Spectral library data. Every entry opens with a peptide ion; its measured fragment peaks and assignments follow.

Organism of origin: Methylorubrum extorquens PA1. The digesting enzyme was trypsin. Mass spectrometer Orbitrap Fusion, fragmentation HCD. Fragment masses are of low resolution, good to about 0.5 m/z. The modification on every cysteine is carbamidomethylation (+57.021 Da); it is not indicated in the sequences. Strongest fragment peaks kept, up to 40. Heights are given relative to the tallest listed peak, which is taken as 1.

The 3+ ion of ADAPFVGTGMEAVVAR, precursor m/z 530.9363
141.13;0.31
169.18;0.13
175.16;0.32 (y1)
187.05;0.30 (b2)
217.15;0.20
222.81;0.13 (y4++)
229.19;0.17 (y2-NH3)
245.07;0.26
246.11;0.15
295.29;0.22
300.11;0.13
345.15;0.76 (y3)
401.18;0.19
413.16;0.17
438.33;0.16
444.23;0.74 (y4)
445.37;0.15 (y4 isotope)
458.17;0.15
472.02;0.14
484.41;0.15
486.86;0.19 (y10-H2O++)
492.17;0.14
515.36;1.00 (y5)
516.36;0.16 (y5 isotope)
589.23;0.19
628.34;0.18
644.42;0.69 (y6)
645.54;0.30 (y6 isotope)
655.48;0.25
656.27;0.18
666.41;0.24
710.49;0.23
711.80;0.19
737.50;0.30
741.41;0.16 (b8-H2O)
753.56;0.24
775.36;0.15 (y7)
832.56;0.20 (y8)
833.62;0.13 (y8 isotope)
1071.80;0.14
Certainty: 99%